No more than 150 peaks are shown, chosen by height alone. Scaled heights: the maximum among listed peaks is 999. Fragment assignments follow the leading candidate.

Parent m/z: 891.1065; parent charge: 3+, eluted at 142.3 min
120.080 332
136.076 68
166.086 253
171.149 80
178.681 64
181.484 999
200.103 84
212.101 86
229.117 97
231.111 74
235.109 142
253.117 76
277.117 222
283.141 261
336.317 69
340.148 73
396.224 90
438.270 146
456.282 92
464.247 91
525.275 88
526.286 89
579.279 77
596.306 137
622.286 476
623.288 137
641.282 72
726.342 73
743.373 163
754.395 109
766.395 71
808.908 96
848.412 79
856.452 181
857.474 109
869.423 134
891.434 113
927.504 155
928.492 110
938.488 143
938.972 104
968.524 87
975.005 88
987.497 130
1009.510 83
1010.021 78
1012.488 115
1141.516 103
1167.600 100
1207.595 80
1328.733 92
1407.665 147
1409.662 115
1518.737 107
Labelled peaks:
y1 +F: 166.086
y2 +S: 253.117
y3 +S: 340.148
y6 +PGQ: 622.286
y9 +DKF: 1012.488
y10 +E: 1141.516
b2 +NP: 212.101
b3 +A: 283.141
b4 +L: 396.224
b5 +E: 525.275
b6 +A: 596.306
b7 +F: 743.373
b8 +L: 856.452
b9 +A: 927.504
y2-H2O: 235.109
b6-NH3: 579.279
b7-NH3: 726.342
internal AQ: 200.103
immonium F: 120.080
y6 iso1: 623.288
Proposed sequence: NPALEAFLAQFSQLEDKFPGQSSF (firm)
Mods: none; Calculated monoisotopic mass: 2670.2966 Da; Precursor mass error: +0.4 ppm; Matched intensity: 42%; Bond coverage: 14 of 23; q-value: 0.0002; From protein: Torsin-1A-interacting protein 2 (TOR1AIP2, Q8NFQ8); Residues: 249-272; Measured neutral mass: 2670.298 Da

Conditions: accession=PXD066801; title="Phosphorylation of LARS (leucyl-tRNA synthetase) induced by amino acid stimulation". The sample material stems from Homo sapiens. Conditions of this sample: strain: HEK293T; material: cells; genotype: overexpression of FLAG-tagged LARS; extract: anti-FLAG affinity purification, in-gel digest of LARS band. The digesting enzyme was trypsin. Which instrument? Orbitrap Eclipse.